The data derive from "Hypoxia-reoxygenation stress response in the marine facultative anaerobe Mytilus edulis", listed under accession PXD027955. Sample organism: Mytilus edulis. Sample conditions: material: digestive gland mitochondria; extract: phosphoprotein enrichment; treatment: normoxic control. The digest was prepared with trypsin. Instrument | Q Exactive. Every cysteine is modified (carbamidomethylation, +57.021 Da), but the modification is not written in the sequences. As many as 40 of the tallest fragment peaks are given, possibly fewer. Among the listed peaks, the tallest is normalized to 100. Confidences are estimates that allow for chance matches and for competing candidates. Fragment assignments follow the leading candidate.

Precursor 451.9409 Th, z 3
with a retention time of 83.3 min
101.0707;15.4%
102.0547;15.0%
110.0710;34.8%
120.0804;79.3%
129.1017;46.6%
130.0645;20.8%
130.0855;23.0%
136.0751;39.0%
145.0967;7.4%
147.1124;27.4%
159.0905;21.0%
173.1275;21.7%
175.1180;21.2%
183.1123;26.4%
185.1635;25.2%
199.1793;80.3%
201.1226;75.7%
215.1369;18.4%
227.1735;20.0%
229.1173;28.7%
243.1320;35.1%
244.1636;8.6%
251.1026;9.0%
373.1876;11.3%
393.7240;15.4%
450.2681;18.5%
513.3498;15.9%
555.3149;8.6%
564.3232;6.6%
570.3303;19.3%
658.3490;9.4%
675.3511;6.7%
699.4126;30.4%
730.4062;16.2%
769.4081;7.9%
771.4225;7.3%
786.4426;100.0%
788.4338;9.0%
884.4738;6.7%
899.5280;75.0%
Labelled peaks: 102.05 -> imm E | 129.10 -> y1-H2O | 130.09 -> y1-NH3 | 147.11 -> y1 | 173.13 -> LS-CO internal | 183.11 -> LS-H2O internal | 199.18 -> a2 | 201.12 -> LS internal | 215.14 -> LE-CO internal | 227.17 -> b2 | 229.12 -> EV internal | 243.13 -> LE internal | 244.16 -> y2 | 393.72 -> y7++ | 450.27 -> y8++ | 513.35 -> y4 | 555.31 -> y10-H2O++ | 564.32 -> y10++ | 699.41 -> y6 | 786.44 -> y7 | 899.53 -> y8
First choice: LLEVLSGERLPK
Probability correct: 0.99
Molecular formula: C61H108N16O18 | Calculated mass: 1352.8028 Da | From protein: Spectrin beta chain (MEDL_33066, A0A8S3SNE2) | Residues: 85-96 | Protein's organism: Mytilus edulis | Residues the ladder does not order: E3-V4, G7-E8, R9-L10